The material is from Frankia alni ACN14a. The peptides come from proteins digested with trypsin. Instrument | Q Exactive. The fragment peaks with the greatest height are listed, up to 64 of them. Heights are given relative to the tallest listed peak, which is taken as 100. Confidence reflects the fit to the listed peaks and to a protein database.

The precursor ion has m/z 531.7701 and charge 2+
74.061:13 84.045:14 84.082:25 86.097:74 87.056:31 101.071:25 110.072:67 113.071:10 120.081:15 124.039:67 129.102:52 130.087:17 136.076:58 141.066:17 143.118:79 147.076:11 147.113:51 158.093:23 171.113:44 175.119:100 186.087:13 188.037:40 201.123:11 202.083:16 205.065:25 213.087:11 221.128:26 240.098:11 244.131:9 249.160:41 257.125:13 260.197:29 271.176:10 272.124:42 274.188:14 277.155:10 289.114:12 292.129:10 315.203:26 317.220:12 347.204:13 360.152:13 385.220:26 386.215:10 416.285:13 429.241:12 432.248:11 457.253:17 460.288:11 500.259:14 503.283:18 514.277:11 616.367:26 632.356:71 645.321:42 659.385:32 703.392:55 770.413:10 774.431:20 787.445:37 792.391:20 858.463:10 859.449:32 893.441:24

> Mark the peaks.
y1 (175.119); y2 (274.188); y6 (632.356); y7 (703.392); y8 (774.431); b3 (289.114); b4 (360.152); y1-NH3 (158.093); a2 (147.076); int. AGG (186.087); int. NAA (257.125); imm. L/I (86.097); imm. N (87.056)

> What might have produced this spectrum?
SSNAAGGIMVR
Estimated confidence: 85%
Probable second peptide in the scan: LYQQAITAR (2+, m/z 532.30): b2 (277.155); y3 (347.204); y4 (460.288); y6 (659.385); y7 (787.445)